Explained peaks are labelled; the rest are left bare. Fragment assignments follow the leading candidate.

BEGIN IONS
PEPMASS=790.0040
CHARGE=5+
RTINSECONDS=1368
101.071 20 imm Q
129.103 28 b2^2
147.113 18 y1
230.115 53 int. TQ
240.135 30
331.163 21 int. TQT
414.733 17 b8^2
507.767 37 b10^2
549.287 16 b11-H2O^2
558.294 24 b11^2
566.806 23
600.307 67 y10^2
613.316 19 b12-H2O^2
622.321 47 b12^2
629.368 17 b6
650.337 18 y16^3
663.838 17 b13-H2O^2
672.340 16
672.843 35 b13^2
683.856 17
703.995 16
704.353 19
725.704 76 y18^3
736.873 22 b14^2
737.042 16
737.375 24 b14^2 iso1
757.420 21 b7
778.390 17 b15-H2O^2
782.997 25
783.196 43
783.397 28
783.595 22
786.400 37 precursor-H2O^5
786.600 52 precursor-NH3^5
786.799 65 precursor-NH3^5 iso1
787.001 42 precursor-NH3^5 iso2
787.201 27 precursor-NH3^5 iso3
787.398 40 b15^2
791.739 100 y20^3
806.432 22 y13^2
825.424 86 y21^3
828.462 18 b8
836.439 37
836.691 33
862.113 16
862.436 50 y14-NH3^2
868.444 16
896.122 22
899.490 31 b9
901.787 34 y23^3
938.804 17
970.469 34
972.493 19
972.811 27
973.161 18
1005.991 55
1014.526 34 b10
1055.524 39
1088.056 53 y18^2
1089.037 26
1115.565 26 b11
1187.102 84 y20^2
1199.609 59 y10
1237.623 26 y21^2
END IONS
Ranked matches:
1. KKETAAQAADTQTQTPTPEAHEWLIPEEGRDQLQK [90%]
Formula: C169H269N49O60
Share of listed intensity explained: 71%
Cleavages seen: 16 of 34
Protein's organism: Nitratidesulfovibrio vulgaris
Precursor neutral mass: 3944.984 Da
Order not fixed by the main ion series: E3-A6, P16-T17, P18-E19, A20-E22, W23-I25, P26-Q34

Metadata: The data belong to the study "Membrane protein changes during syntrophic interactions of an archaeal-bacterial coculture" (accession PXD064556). The study covers Nitratidesulfovibrio vulgaris str. Hildenborough and Methanococcus maripaludis S2. Sample details: material: whole cells; medium: CCMA medium, anaerobic, 37 °C; time: stationary phase. Digestion was done with trypsin. MS instrument: Orbitrap Exploris 480 | fragmentation: HCD.